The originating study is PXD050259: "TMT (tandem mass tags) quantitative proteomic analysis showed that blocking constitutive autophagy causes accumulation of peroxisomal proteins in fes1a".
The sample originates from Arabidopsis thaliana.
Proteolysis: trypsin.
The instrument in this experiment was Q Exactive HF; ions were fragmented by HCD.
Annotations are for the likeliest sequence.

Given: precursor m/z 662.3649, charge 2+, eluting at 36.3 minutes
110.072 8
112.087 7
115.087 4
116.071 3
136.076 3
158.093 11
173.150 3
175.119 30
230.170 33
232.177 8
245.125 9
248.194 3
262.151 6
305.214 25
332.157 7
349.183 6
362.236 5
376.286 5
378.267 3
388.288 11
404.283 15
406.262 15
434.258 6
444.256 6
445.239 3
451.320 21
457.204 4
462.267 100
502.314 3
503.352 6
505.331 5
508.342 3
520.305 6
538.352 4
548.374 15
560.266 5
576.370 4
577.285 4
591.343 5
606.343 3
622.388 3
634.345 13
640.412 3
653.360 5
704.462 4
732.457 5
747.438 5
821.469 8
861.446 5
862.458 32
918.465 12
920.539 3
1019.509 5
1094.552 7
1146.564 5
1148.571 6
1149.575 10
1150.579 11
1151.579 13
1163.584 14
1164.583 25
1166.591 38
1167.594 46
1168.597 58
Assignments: 175.119 -> y1 +R, 262.151 -> y2 +S, 349.183 -> y3 +S, 462.267 -> y4 +L, 861.446 -> y9, 918.465 -> y10 +G, 406.262 -> b1 +(+304.21)-T, 520.305 -> b3 +GG, 634.345 -> b5 +GG, 747.438 -> b6 +L, 862.458 -> b7 +D, 158.093 -> y1-NH3, 245.125 -> y2-NH3, 332.157 -> y3-NH3, 444.256 -> y4-H2O, 445.239 -> y4-NH3, 560.266 -> y5-NH3, 378.267 -> a1, 653.360 -> p-H2O++, 112.087 -> immonium R-NH3, 305.214 -> cleaved tag
Leading candidate: (+304.21)-TGGGGLDLSSR
Confidence: 99%
Alternative assignments: nothing close
Modifications: a TMTpro tag on the N-terminus
Calculated mass: 1322.7115 Da
Error: +2.8 ppm
Share of listed intensity explained: 41%
Bonds covered: 9 of 10
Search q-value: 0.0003
Order not shown by the fragments: none